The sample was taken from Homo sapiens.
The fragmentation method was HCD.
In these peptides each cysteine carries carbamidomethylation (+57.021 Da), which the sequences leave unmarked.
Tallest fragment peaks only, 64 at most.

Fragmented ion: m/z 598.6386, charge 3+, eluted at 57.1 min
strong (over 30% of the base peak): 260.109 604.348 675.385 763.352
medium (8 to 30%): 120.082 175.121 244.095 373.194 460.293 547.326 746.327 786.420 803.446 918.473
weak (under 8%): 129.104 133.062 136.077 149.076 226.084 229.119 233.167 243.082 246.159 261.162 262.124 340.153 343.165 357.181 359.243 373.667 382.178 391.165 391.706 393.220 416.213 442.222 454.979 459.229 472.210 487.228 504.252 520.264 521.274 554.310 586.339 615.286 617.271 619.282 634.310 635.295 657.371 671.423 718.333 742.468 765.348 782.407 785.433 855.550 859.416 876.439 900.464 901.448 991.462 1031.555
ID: MQIFNELDQAGSTLAR [99%]
Modifications: none
Formula: C76H124N22O26S
Calculated mass: 1792.8778 Da
Precursor mass error: +9.0 ppm
Bond coverage: 14 of 15
Source protein: Heme oxygenase 2 (HMOX2, P30519)
Measured neutral mass: 1792.894 Da
Order not shown by the fragments: M1-Q2
Fragment matches: 120.08: imm(F) | 175.12: y1+ | 226.08: internal-NE-H2O | 229.12: internal-LD | 233.17: internal-IF-CO | 243.08: b2-NH3+ | 244.10: internal-NE | 246.16: y2+ | 260.11: b2+ | 261.16: internal-IF | 262.12: internal-FN | 357.18: internal-NEL | 359.24: y3+ | 373.19: b3+ | 391.17: internal-FNE | 393.22: y8-H2O++ | 460.29: y4+ | 472.21: internal-NELD | 504.25: internal-IFNE | 520.26: b4+ | 547.33: y5+ | 586.34: y6-H2O+ | 604.35: y6+ | 634.31: b5+ | 657.37: y7-H2O+ | 675.39: y7+ | 746.33: b6-NH3+ | 763.35: b6+ | 785.43: y8-H2O+ | 786.42: y8-NH3+ | 803.45: y8+ | 859.42: b7-NH3+ | 876.44: b7+ | 900.46: y9-H2O+ | 901.45: y9-NH3+ | 918.47: y9+ | 991.46: b8+ | 1031.56: y10+